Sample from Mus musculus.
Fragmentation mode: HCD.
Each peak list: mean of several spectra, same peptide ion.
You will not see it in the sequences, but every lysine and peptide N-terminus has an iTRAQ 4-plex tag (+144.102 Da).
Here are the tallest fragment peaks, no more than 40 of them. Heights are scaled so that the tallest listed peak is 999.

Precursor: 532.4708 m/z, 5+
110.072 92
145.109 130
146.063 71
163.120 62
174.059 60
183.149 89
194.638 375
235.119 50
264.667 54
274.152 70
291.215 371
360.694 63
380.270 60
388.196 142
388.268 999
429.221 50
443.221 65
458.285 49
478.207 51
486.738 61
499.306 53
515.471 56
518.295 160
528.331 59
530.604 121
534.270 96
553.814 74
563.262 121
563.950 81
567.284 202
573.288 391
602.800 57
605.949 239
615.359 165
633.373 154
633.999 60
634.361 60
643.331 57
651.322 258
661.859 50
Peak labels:
m/z 291.215: y1
m/z 388.268: y2
m/z 194.638: y2(2+)
m/z 633.373: y5
m/z 274.152: b1
m/z 388.196: b2
m/z 563.262: b13(3+)
m/z 605.949: b14(3+)
m/z 528.331: y4-18
m/z 264.667: y4-18(2+)
m/z 615.359: y5-18
m/z 651.322: b5-98
m/z 443.221: b7-98(2+)
m/z 486.738: b8-98(2+)
m/z 235.119: PH internal
m/z 458.285: GKQ internal
m/z 110.072: imm(H)
m/z 145.109: whole tag
Assignment: ENPPS[Phospho]PHSNSSGKQPLSGTPK
Confidence in the match: 80%
Not ruled out: ENPPSPHSNSSGKQPLSGT[Phospho]PK (confidence 15%)
Organism: Mus musculus